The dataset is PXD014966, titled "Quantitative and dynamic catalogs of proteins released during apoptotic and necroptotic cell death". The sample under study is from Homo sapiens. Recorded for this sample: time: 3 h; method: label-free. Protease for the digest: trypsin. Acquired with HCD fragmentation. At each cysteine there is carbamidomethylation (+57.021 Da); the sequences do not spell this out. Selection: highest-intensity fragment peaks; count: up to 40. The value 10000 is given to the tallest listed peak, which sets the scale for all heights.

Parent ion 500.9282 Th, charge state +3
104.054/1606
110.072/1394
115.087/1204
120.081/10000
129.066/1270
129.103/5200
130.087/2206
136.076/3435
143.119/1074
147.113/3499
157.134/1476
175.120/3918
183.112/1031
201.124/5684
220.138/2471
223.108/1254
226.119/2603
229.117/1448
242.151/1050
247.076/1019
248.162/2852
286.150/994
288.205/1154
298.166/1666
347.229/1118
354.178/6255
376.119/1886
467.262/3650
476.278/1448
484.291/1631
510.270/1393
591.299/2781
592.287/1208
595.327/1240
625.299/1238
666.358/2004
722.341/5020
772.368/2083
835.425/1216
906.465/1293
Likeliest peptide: PQQIQALMDEVTK (confidence 99%)
Formula: C64H109N17O22S
Monoisotopic mass: 1499.7654 Da
Matched intensity: 59%
Bond coverage: 11 of 12
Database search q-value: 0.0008
Protein's organism: Homo sapiens
Neutral mass: 1499.763 Da
Assigned peaks:
104.054/1606 Imm-M
110.072/1394 n/a
115.087/1204 n/a
120.081/10000 n/a
129.066/1270 n/a
129.103/5200 y1-H2O
130.087/2206 y1-NH3
136.076/3435 n/a
143.119/1074 n/a
147.113/3499 y1
157.134/1476 n/a
175.120/3918 n/a
183.112/1031 int VT-H2O
201.124/5684 int VT
220.138/2471 n/a
223.108/1254 n/a
226.119/2603 b2
229.117/1448 int EV
242.151/1050 int QI
247.076/1019 int MD
248.162/2852 y2
286.150/994 n/a
288.205/1154 n/a
298.166/1666 n/a
347.229/1118 y3
354.178/6255 b3
376.119/1886 int MDE
467.262/3650 b4
476.278/1448 y4
484.291/1631 n/a
510.270/1393 n/a
591.299/2781 y5
592.287/1208 n/a
595.327/1240 b5
625.299/1238 n/a
666.358/2004 b6
722.341/5020 y6
772.368/2083 n/a
835.425/1216 y7
906.465/1293 y8